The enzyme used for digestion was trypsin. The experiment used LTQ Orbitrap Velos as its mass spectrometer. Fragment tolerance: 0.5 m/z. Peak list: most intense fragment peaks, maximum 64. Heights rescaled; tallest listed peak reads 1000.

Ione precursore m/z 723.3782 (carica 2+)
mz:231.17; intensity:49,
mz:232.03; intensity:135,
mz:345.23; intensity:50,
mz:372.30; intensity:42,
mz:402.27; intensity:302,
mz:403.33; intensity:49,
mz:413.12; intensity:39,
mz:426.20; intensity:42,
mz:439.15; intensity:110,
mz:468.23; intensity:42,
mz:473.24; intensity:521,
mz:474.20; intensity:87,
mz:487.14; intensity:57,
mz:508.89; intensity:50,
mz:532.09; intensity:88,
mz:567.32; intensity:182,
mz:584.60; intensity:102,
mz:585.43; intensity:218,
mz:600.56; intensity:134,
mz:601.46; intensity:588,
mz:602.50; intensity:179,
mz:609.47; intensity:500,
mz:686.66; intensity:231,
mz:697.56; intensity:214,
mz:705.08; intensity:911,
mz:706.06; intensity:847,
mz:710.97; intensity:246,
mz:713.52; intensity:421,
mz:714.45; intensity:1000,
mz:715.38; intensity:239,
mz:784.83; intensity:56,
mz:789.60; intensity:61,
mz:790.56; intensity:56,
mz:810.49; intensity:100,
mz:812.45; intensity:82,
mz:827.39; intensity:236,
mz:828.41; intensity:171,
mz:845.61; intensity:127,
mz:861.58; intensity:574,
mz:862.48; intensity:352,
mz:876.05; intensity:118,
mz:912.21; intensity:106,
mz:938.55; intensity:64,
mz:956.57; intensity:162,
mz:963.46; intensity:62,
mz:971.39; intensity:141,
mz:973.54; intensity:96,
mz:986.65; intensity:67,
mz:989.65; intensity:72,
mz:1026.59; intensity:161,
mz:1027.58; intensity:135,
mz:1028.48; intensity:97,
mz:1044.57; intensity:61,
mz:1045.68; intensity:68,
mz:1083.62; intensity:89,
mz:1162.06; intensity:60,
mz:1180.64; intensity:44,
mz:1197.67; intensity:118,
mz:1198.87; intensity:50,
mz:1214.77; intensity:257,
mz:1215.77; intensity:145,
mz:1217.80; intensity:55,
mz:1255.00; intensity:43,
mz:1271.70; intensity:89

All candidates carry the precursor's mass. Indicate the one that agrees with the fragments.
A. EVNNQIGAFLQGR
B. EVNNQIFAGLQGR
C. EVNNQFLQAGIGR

It is C, EVNNQFLQAGIGR. Compare the matched b and y ions: 10 for A, 12 for B and 16 for C.

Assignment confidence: high, 99%
Marked peaks: 232.03 (y2) | 345.23 (y3) | 402.27 (y4) | 403.33 (y4 M+1) | 439.15 (b4-H2O) | 473.24 (y5) | 474.20 (y5 M+1) | 567.32 (b5-H2O) | 585.43 (b5) | 601.46 (y6) | 602.50 (y6 M+1) | 609.47 (y11++) | 697.56 (y7-NH3) | 827.39 (b7-H2O) | 845.61 (b7) | 861.58 (y8) | 862.48 (y8 M+1) | 956.57 (b8-NH3) | 973.54 (b8) | 989.65 (y9) | 1026.59 (b9-H2O) | 1044.57 (b9) | 1083.62 (b10-H2O) | 1197.67 (b11-NH3) | 1214.77 (b11) | 1215.77 (b11 M+1) | 1217.80 (y11) | 1271.70 (b12)